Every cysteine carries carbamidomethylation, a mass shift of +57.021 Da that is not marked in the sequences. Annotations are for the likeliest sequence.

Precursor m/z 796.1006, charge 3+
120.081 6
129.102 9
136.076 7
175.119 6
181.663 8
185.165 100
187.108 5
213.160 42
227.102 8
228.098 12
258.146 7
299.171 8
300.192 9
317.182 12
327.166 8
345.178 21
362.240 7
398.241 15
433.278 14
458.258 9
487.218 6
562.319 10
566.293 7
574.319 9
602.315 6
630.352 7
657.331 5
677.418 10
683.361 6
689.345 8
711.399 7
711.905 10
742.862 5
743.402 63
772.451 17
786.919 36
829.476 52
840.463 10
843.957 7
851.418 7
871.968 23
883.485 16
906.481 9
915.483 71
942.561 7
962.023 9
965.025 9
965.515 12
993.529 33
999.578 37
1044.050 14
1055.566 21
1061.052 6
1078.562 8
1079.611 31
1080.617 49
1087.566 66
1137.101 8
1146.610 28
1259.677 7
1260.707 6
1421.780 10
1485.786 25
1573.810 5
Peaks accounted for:
m/z 362.24: y3
m/z 433.28: y4
m/z 562.32: y5
m/z 772.45: y7
m/z 829.48: y8
m/z 942.56: y9
m/z 999.58: y10
m/z 1146.61: y11
m/z 630.35: y12++
m/z 1485.79: y14
m/z 743.40: y14++
m/z 786.92: y15++
m/z 871.97: y17++
m/z 915.48: y18++
m/z 965.03: y19++
m/z 993.53: y20++
m/z 1044.05: y21++
m/z 1087.57: y22++
m/z 1137.10: y23++
m/z 213.16: b2
m/z 300.19: b3
m/z 458.26: b5
m/z 129.10: y1-H2O
m/z 711.40: y14-CH4SO++
m/z 906.48: y18-H2O++
m/z 1055.57: y22-CH4SO++
m/z 1078.56: y22-H2O++
m/z 683.36: b8-H2O
m/z 883.49: b10-H2O
m/z 185.17: a2
m/z 187.11: internal VS
m/z 227.10: internal PE
m/z 258.15: internal TGV
m/z 345.18: internal VSTG
m/z 487.22: internal PEIM[Oxidation]
m/z 711.91: y14-CH4SO++ isotope
Candidates, best first:
1) IVSTGVSGLSPEIM[Oxidation]GLGPIEASKK 0.99
Formula: C104H180N26O35S
Monoisotopic mass: 2385.2825 Da
Precursor mass error: -1.1 ppm
Explained intensity: 74%
Bonds covered: 18 of 23
From protein: Probable beta-ketoacyl CoA thiolase FadA3 (fadA3, O53422)
Position in protein: 287-310
Organism: Mycobacterium tuberculosis
Neutral mass: 2385.280 Da
Order not fixed by the main ion series: G8-L9, P11-E12, P18-I19, S22-K24

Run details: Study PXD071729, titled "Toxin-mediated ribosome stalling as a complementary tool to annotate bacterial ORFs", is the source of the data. The sample material stems from Mycobacterium tuberculosis H37Rv. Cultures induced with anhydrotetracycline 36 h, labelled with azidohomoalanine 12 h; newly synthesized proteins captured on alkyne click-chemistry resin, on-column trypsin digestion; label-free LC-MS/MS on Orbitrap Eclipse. Cleavage enzyme: trypsin. Instrument: Orbitrap Eclipse.